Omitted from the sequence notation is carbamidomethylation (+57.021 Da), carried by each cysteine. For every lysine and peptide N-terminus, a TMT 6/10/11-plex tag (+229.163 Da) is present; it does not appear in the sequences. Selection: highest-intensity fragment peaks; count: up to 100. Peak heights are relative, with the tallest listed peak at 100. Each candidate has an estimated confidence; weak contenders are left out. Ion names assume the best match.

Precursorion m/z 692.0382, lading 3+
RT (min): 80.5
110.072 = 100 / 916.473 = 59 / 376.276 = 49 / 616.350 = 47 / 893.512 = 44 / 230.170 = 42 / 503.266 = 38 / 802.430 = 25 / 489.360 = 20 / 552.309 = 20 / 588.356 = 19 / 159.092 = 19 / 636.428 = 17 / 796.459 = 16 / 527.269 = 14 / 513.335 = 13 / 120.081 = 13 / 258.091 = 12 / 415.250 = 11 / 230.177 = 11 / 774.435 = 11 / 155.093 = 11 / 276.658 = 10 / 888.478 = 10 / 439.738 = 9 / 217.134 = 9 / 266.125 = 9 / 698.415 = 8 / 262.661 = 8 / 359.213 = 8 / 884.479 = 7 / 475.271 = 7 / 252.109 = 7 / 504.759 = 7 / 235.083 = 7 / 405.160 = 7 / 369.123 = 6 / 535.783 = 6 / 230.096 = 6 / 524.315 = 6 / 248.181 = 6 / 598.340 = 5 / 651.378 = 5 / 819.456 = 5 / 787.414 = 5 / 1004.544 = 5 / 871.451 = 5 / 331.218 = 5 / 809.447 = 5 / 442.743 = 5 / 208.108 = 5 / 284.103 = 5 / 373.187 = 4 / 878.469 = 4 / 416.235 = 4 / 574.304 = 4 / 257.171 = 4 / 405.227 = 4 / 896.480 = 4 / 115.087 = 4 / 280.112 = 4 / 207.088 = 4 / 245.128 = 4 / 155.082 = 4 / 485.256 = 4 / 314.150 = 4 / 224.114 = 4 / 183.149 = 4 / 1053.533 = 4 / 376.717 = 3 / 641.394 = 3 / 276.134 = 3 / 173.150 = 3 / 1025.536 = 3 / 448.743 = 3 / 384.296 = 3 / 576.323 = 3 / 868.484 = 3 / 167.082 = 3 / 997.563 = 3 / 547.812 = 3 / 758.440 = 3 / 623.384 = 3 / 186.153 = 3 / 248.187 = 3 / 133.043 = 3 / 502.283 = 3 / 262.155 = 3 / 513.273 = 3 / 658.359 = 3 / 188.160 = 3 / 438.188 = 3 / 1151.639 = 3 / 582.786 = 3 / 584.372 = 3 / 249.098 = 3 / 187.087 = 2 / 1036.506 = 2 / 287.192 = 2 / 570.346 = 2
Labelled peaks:
110.072  H immonium
916.473  b6
376.276  y1
616.350  b4
893.512  y5
230.170  cleaved tag
503.266  b3
802.430  b5
489.360  y2
588.356  a4
159.092  W immonium
636.428  y3
796.459  y4
527.269  b7^2+
120.081  F immonium
258.091  internal PC
774.435  a5
888.478  a6
266.125  internal HQ
359.213  b1
475.271  a3
252.109  internal NH
405.160  internal PCF
230.096  internal PC-CO
598.340  b4-H2O
1004.544  y6-NH3
331.218  a1
416.235  b2
485.256  b3-H2O
224.114  internal NH-CO
1053.533  b7
1025.536  a7
133.043  C(cam) immonium
438.188  internal WNH
582.786  b8-NH3^2+
1036.506  b7-NH3
Rank 1: EGSIWNHQPCFLK, 99%
Mods: only the fixed ones
Formula: C89[13C]8H146N22[15N]2O24S
Monoisotopic mass: 2073.0872 Da
Precursor error: +2.7 ppm
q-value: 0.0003
Protein match: Vesicular integral-membrane protein VIP36 (LMAN2, Q12907)
Location: 98-110
Protein's organism: Homo sapiens
Observed mass: 2073.093 Da
Order not fixed by the main ion series: none

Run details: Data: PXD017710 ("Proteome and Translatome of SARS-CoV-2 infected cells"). Sample: Homo sapiens. Methanol/chloroform precipitation, urea lysis, LysC/trypsin digestion, C18 SepPak desalting, TMT labelling, pooling, high-pH reversed-phase fractionation (8 fractions); Q Exactive HF. Sample conditions: run type: fraction series; material: cells; fraction: 6. For digestion, trypsin was used. Instrument = Q Exactive HF; fragmentation = HCD.